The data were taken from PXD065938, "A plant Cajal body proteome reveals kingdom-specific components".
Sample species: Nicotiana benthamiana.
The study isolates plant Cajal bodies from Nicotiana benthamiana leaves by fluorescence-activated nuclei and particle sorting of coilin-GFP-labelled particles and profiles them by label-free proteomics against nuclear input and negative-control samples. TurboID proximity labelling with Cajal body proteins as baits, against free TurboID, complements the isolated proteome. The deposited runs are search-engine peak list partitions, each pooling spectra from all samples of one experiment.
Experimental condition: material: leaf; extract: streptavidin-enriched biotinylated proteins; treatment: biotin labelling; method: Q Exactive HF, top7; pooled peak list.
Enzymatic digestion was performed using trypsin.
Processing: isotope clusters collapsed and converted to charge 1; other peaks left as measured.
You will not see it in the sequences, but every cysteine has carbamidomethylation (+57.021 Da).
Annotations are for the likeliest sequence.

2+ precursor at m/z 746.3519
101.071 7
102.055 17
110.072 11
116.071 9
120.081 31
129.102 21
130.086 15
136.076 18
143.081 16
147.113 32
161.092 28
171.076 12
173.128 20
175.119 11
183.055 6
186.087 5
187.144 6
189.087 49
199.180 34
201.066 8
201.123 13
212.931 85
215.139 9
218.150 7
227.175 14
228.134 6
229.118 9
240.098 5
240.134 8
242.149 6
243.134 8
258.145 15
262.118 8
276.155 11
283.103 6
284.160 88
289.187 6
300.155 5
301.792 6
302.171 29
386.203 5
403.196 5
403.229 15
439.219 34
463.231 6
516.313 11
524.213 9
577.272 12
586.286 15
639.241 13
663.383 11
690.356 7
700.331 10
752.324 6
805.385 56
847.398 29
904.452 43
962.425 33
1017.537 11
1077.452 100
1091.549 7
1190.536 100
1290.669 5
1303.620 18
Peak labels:
147.11 y1+
276.16 y2+
439.22 y3+
586.29 y4+
700.33 y5+
847.40 y6+
962.43 y7+
1077.45 y8+
1190.54 y9+
1303.62 y10+
189.09 b2+
302.17 b3+
129.10 y1-H2O+
130.09 y1-NH3+
258.15 y2-H2O+
171.08 b2-H2O+
284.16 b3-H2O+
161.09 a2+
173.13 internal-SI-CO
199.18 internal-IL-CO
201.12 internal-SI
227.18 internal-IL
229.12 internal-LD
262.12 internal-FN
524.21 internal-DFNF
102.06 imm. E
120.08 imm. F
136.08 imm. Y
Peptide matches: {"TSILDDFNFYEK": "very strong"}
Calculated monoisotopic mass: 1490.6929 Da
Precursor mass error: -2.5 ppm
Share of listed intensity explained: 64%
Cleavages seen: 10 of 11
Measured neutral mass: 1490.689 Da
Order not shown by the fragments: T1-S2